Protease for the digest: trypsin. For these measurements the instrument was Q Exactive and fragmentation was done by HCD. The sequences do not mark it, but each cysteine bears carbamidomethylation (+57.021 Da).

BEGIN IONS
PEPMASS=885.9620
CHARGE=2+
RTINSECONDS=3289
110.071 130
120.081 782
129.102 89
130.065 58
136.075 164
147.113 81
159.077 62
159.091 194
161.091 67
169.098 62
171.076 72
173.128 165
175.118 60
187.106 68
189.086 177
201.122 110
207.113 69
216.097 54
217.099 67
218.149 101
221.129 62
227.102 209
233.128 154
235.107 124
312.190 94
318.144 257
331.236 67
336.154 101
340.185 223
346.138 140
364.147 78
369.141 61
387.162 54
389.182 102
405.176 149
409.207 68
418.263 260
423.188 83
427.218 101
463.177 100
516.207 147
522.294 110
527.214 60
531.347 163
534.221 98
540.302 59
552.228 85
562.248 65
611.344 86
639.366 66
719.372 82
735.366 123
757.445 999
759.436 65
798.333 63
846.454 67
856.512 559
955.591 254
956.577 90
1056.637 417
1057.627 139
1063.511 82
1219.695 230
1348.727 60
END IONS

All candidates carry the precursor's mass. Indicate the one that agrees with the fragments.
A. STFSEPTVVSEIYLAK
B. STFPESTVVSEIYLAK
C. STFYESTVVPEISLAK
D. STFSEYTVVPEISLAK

The answer is D, STFSEYTVVPEISLAK. b and y ions matched in the spectrum: 9 for A, 6 for B, 11 for C and 15 for D.

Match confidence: 99%
Ions assigned:
120.08: imm F
129.10: y1-H2O
136.08: imm Y
147.11: y1
161.09: a2
171.08: b2-H2O
189.09: b2
201.12: y2-NH3
207.11: internal FS-CO
217.10: internal FS-H2O
218.15: y2
227.10: internal PE
235.11: internal FS
318.14: b3-H2O
331.24: y3
336.15: b3
340.19: internal PEI
346.14: internal FSE-H2O
364.15: internal FSE
405.18: b4-H2O
418.26: y4
423.19: b4
427.22: internal PEIS
527.21: internal FSEY
531.35: y5
534.22: b5-H2O
540.30: internal PEISL
552.23: b5
757.45: y7
798.33: b7-H2O
856.51: y8
955.59: y9
1056.64: y10
1219.70: y11
1348.73: y12